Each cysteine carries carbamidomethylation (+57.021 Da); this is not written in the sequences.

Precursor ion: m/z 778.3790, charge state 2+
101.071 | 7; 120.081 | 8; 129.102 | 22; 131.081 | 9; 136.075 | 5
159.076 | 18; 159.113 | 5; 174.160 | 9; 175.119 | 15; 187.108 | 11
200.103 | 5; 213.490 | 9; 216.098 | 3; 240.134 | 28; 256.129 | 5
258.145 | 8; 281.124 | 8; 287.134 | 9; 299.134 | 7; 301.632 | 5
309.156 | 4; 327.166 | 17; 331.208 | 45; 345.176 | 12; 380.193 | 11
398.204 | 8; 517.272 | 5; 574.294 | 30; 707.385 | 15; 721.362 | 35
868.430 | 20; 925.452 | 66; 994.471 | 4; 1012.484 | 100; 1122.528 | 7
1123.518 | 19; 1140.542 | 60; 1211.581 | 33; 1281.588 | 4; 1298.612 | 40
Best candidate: ASVSAQSGFFGADGVR, confident, 99%
Modifications: none | Chemical formula: C67H102N20O23 | Matched intensity: 87% | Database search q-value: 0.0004 | Source protein: Complement C3 (c3.L, A0A1L8H349) | Protein positions: 909-924 | Observed mass: 1554.743 Da | Order not shown by the fragments: A1-S2, A12-D13, G14-V15
Explained peaks:
175.119: y1
331.208: y3
517.272: y5
574.294: y6
721.362: y7
868.430: y8
925.452: y9
1012.484: y10
1140.542: y11
1211.581: y12
1298.612: y13
159.076: b2
258.145: b3
345.176: b4
994.471: y10-H2O
1122.528: y11-H2O
1123.518: y11-NH3
1281.588: y13-NH3
240.134: b3-H2O
327.166: b4-H2O
398.204: b5-H2O
131.081: a2
159.113: int(SV-CO)
187.108: int(SV)
200.103: int(AQ)
216.098: int(QS)
287.134: int(SAQ)
101.071: imm(Q)
120.081: imm(F)

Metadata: Material from Xenopus laevis was analysed. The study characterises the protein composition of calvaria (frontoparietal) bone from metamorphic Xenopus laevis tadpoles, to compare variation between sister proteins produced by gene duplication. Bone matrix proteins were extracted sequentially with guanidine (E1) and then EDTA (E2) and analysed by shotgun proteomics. Protease used: trypsin. Recorded on Q Exactive HF-X. Fragment peaks have been charge-reduced to 1+ wherever their charge could be determined.